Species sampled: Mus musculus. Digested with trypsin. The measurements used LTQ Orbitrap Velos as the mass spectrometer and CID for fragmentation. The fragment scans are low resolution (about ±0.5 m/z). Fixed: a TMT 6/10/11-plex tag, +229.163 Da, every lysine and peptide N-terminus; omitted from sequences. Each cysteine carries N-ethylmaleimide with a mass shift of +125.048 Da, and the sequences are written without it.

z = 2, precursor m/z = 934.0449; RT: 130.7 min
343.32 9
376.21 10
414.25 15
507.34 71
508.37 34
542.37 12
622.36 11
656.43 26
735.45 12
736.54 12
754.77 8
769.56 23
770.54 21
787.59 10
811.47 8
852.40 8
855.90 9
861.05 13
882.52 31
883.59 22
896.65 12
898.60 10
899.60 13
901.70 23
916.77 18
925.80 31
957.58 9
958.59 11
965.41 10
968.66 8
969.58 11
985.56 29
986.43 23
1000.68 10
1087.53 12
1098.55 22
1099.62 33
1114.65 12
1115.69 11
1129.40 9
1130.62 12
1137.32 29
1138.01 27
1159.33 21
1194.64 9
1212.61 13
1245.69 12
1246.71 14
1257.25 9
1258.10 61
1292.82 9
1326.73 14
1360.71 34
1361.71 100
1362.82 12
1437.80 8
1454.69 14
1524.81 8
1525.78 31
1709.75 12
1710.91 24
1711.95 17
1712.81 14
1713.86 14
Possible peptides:
1. LAQNILSYLDMK [99%]
Modified residues: only the fixed ones; Chemical formula: C79[13C]8H145N17[15N]2O23S; Monoisotopic mass: 1866.0691 Da; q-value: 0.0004; Protein match: BAG family molecular chaperone regulator 5 (Bag5, Q8CI32); Residues: 430-441; Taxon: Mus musculus; Observed mass: 1866.075 Da; Order not shown by the fragments: none
Marked peaks:
- b1, 343.32
- y1, 376.21
- b2, 414.25
- y2, 507.34
- b3, 542.37
- y3, 622.36
- b4, 656.43
- y4, 735.45
- b5, 769.56
- b6, 882.52
- b6 isotope, 883.59
- y5, 898.60
- b7, 969.58
- y6, 985.56
- y6 isotope, 986.43
- y7, 1098.55
- b8-H2O, 1114.65
- b8-H2O isotope, 1115.69
- y8-NH3, 1194.64
- b9, 1245.69
- b10, 1360.71
- y11, 1524.81